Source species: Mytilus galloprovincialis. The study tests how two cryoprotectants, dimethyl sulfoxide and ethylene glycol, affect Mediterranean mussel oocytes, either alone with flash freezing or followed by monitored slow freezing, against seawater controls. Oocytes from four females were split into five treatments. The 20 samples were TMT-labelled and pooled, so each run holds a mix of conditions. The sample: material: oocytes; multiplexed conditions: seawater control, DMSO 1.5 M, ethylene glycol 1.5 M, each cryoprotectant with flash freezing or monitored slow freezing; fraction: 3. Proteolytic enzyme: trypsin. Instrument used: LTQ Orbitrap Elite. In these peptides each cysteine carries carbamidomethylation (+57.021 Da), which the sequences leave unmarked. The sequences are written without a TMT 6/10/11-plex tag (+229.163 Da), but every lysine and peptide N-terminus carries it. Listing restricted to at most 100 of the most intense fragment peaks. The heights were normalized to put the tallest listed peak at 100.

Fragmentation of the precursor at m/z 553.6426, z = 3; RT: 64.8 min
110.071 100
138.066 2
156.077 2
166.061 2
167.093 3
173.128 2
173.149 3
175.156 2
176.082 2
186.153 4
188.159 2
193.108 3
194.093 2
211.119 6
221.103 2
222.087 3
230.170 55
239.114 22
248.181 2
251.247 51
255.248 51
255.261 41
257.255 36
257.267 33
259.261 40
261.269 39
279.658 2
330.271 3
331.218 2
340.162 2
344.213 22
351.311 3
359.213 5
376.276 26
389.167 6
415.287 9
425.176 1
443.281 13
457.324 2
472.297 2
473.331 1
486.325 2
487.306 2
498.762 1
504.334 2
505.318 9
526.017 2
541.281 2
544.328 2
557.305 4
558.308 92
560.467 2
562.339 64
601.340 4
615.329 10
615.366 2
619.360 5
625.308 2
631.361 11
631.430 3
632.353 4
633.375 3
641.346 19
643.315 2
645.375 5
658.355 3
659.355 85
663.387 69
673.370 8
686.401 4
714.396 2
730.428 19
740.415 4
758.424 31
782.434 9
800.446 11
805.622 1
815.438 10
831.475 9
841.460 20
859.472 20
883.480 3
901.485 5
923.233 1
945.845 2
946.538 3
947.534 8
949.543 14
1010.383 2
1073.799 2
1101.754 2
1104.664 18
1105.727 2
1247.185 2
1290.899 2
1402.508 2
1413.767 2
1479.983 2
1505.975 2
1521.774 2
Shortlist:
- NVDTVTHTGEK [confident]
Molecular formula: C65[13C]8H121N17[15N]2O24 | Monoisotopic mass: 1657.9041 Da | Explained intensity: 61% | Backbone bonds with an ion: 10 of 10 | Source protein: NADH dehydrogenase (Ubiquinone) Fe-S protein 6 (MGAL_10B018221, A0A8B6BV15) | Species: Mytilus galloprovincialis | Residues the ladder does not order: none
What each peak is: Imm-H (110.071); b3 (558.308); b4 (659.355); y4 (663.387); y3 (562.339); intact tag (230.170); b5 (758.424); y1 (376.276); b1 (344.213); int. TH (239.114); b6 (859.472); b6-H2O (841.460); b4-H2O (641.346); a5 (730.428); b2 (443.281); a4 (631.361); y5 (800.446); a2 (415.287); y2 (505.318); y5-H2O (782.434); a6 (831.475); int. TH-CO (211.119); y4-H2O (645.375); y6 (901.485); b5-H2O (740.415); y10 2+ (658.355); y6-H2O (883.480); int. THT (340.162); b3-NH3 (541.281); y3-H2O (544.328); int. TH-H2O (221.103); y2-H2O (487.306); int. HTGE (425.176)